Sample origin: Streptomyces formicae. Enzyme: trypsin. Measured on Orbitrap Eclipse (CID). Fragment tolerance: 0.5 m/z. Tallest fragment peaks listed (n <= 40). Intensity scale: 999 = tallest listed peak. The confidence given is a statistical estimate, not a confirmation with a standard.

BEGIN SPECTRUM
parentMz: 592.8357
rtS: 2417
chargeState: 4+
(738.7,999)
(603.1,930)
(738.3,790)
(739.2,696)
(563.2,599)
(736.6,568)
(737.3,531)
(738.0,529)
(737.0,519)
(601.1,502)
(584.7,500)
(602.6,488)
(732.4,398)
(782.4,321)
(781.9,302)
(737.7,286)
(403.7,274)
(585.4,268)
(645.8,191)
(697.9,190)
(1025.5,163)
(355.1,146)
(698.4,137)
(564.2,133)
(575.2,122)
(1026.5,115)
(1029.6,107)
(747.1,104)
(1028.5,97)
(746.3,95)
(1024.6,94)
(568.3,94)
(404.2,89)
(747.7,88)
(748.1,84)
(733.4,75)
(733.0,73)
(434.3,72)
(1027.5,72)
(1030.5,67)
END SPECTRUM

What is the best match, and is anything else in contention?
  [TMTpro]-EESRPAPEPAK[TMTpro]PAGPAR, 99%

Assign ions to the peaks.
403.7 is b4^2, 434.3 is b1, 563.2 is b2, 564.2 is b2 isotope, 568.3 is y6, 584.7 is y9^2, 601.1 is b8^2, 603.1 is y15^3, 645.8 is y16^3, 697.9 is y11^2, 732.4 is b16^3, 782.4 is y13^2

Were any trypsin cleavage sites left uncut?
No missed cleavages.